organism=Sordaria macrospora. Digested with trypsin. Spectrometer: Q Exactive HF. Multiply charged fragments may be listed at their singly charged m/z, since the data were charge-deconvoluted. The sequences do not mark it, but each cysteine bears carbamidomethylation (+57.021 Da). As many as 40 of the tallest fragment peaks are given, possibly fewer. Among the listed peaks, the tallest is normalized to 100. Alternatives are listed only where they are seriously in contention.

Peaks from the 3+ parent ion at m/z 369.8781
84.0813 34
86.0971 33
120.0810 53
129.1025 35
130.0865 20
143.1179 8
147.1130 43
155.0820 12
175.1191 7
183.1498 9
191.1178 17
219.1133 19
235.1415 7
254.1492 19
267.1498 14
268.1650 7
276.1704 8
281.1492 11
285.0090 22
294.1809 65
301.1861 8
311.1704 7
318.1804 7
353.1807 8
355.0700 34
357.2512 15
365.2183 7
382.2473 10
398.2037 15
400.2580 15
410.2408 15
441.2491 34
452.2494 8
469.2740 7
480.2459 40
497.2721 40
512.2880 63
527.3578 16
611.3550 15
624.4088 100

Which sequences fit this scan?
DKPGVVAFFK [99%]

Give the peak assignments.
294.18 y2; 512.29 y4; 120.08 F immonium; 147.11 y1; 480.25 b5-NH3; 497.27 b5; 129.10 y1-H2O; 441.25 y3; 84.08 K-NH3 immonium; 130.09 y1-NH3; 219.11 int(AF); 254.15 int(PGV); 191.12 int(AF-CO); 611.36 y5; 398.20 b4; 155.08 int(PG); 382.25 int(KPGV); 276.17 y2-H2O; 469.27 a5; 318.18 int(VAF)

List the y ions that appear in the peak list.
y1, y2, y3, y4 and y5.